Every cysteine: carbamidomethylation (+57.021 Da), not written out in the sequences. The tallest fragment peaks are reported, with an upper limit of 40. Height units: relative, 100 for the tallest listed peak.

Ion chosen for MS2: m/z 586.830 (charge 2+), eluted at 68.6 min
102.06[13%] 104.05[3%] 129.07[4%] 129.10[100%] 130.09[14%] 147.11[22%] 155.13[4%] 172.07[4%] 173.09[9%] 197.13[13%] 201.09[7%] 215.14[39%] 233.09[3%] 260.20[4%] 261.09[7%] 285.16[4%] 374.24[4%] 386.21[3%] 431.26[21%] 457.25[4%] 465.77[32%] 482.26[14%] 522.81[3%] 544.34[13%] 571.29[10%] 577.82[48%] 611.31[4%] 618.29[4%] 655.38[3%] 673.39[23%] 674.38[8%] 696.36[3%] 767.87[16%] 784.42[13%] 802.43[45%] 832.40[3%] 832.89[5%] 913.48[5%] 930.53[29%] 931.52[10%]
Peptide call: EIKEEIGNLK
Probability correct: 99%
Alternative assignments: n/a
Elemental formula: C51H89N13O18; Theoretical neutral mass: 1171.6449 Da; Explained intensity: 79%; Protein: LINE-1 type transposase domain-containing protein 1 (L1TD1, Q5T7N2); Residues: 627-636; Organism: Homo sapiens; Order not fixed by the main ion series: E1-I2
Annotation:
129.10	y(1)-H2O
577.82	prec-H2O++
802.43	y(7)
215.14	a(2)
465.77	y(8)++
930.53	y(8)
673.39	y(6)
147.11	y(1)
431.26	y(4)
130.09	y(1)-NH3
482.26	b(4)-H2O
784.42	y(7)-H2O
102.06	a(1)
544.34	y(5)
374.24	y(3)
260.20	y(2)
285.16	internal-IGN
457.25	y(8)-NH3++
172.07	internal-GN
611.31	b(5)-H2O
655.38	y(6)-H2O

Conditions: Source organism: Homo sapiens. Sample conditions: material: cultured cells; method: SILAC triplex (light, medium, heavy), Q Exactive HCD DDA; mixed cell types: embryonic stem cells, embryonic stem cell-derived MSC, bone marrow-derived MSC; extract: nuclear protein fraction; fraction: 2. Proteolysis was carried out with trypsin. Fragment ions were generated by HCD.